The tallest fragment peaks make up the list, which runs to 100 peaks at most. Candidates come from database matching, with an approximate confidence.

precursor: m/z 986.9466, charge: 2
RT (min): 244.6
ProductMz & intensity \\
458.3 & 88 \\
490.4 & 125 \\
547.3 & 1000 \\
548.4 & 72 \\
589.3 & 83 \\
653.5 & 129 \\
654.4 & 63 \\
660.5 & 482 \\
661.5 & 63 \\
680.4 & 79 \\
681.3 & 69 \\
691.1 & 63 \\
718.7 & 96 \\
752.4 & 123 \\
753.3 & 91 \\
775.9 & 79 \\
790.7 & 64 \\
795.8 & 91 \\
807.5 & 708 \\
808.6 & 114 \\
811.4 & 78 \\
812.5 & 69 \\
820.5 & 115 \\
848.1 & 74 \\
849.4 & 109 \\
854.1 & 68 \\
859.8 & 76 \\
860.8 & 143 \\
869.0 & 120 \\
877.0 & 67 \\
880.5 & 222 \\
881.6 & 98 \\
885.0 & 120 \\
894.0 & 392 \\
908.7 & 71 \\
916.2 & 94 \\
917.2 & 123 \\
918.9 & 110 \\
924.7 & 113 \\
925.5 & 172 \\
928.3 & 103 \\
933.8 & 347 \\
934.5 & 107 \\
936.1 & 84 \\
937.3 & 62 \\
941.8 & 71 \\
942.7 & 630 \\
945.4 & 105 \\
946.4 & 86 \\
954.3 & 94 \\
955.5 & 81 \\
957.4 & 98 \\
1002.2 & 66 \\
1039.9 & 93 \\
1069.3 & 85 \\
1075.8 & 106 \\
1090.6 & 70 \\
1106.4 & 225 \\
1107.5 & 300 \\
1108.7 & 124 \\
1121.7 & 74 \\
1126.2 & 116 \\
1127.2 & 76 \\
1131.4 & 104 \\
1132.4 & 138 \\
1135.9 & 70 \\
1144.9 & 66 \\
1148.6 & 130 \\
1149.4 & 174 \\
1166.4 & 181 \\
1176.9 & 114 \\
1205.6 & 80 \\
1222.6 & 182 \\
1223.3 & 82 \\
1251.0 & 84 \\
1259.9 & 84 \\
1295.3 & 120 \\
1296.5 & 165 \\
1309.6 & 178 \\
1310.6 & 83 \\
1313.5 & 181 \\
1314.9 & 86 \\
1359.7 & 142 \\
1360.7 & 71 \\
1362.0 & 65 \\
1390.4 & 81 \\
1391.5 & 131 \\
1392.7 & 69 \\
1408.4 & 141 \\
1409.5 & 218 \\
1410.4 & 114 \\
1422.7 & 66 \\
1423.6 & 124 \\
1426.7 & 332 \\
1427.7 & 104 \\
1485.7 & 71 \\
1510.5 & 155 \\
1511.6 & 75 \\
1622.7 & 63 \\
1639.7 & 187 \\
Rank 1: SVFESNSDNWFLGRDEA (99%)
Monoisotopic mass: 1971.8599 Da | Backbone bonds with an ion: 11 of 16 | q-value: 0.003 | From protein: Acrosomal protein KIAA1210 (KIAA1210, Q9ULL0) | Measured neutral mass: 1971.879 Da | Termini: one end was not made by the enzyme
Peak assignments:
- y4, 490.4
- y5, 547.3
- y6, 660.5
- y7, 807.5
- y9, 1107.5
- y10, 1222.6
- y11, 1309.6
- y12, 1423.6
- y13, 1510.5
- y15²⁺, 894.0
- b10, 1166.4
- b11, 1313.5
- b12, 1426.7
- b16²⁺, 942.7
- y9-NH3, 1090.6
- y10-NH3, 1205.6
- b8-NH3, 849.4
- b10-H2O, 1148.6
- b10-NH3, 1149.4
- b11-NH3, 1296.5
- y14²⁺ or b14²⁺, 820.5
- y14 or b14, 1639.7
- y5+i, 548.4
- y6+i, 661.5
- y7+i, 808.6
- y9+i, 1108.7
- y11+i, 1310.6
- b12+i, 1427.7
- y13+i, 1511.6

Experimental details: The biological source of the sample is Homo sapiens. Sample details: material: testis decellularized extracellular matrix; clinical group: idiopathic non-obstructive azoospermia; extract: urea/thiourea/CHAPS/Zwittergent solubilized ECM proteins, tryptic FASP digest. Peptides were produced with trypsin as the protease. Instrument for these spectra: LTQ Orbitrap. Fragments were measured at unit resolution, so match them within 0.5 m/z.